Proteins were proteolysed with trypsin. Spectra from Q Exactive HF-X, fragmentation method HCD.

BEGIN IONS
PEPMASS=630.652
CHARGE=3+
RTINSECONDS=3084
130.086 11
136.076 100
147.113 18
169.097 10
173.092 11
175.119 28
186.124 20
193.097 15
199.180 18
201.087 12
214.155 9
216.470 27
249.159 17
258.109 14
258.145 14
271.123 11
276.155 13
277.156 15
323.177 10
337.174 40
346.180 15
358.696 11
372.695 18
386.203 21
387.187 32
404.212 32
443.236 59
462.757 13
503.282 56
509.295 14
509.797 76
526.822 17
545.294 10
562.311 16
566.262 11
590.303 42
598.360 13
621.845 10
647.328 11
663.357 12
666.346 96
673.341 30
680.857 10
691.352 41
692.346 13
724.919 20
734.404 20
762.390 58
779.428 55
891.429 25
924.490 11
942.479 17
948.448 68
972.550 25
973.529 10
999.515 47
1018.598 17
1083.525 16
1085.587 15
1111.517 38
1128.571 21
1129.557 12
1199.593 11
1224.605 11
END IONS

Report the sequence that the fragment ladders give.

Precursor at m/z 630.652 and 3+, hence neutral mass 1888.934 Da.

From the C-terminus, the y series, with water plus one proton (19.018) as its origin:
y1 147.113: +128.095 = K
y2 276.155: +129.042 = E
y3 404.212: +128.057 = Q
y4 503.282: +99.070 = V
y5 666.346: +163.064 = Y
y6 779.428: +113.082 = L/I
y8 999.515: +220.087 = possibly G + Y
y10 1199.593: +200.078 = possibly A + E, or C + P
Whole peptide (MH+) minus the last y ion: 690.35 = an unread stretch

Starting from a proton (1.007), the b series reads from the N-terminus:
b(n) 443.236: +442.229 = an unread stretch
b(n) 590.303: +147.067 = F
b(n) 691.352: +101.049 = T
b(n) 762.390: +71.038 = A
b(n) 891.429: +129.039 = E
b(n) 948.448: +57.019 = G
b(n) 1111.517: +163.069 = Y
b(n) 1224.605: +113.088 = L/I

That gives <gap 442.229>FTAEGYLYVQEK; these steps do not settle the rest. Mass does not tell L from I, so L stands for either.

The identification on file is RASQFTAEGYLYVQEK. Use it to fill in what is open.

442.229 Da is RASQ, whose residues add up to 442.229.
The peptide's calculated mass is 1888.932 Da.

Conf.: 0.99
Fragment matches: y(1)-NH3 (130.09), imm. Y (136.08), y(1) (147.11), internal-TA (173.09), internal-AE (201.09), internal-YL-CO (249.16), internal-QE (258.11), y(2)-H2O (258.15), y(2) (276.16), internal-YL (277.16), b(6)-H2O++ (337.17), b(6)++ (346.18), b(7)-H2O++ (372.70), y(3)-H2O (386.20), y(3)-NH3 (387.19), y(3) (404.21), b(4) (443.24), y(4) (503.28), a(5) (562.31), b(5) (590.30), a(6) (663.36), y(5) (666.35), b(6)-H2O (673.34), b(6) (691.35), b(7) (762.39), y(6) (779.43), b(8) (891.43), y(7)-H2O (924.49), b(9) (948.45), y(8) (999.52), a(10) (1083.53), b(10) (1111.52), y(10) (1199.59), b(11) (1224.61)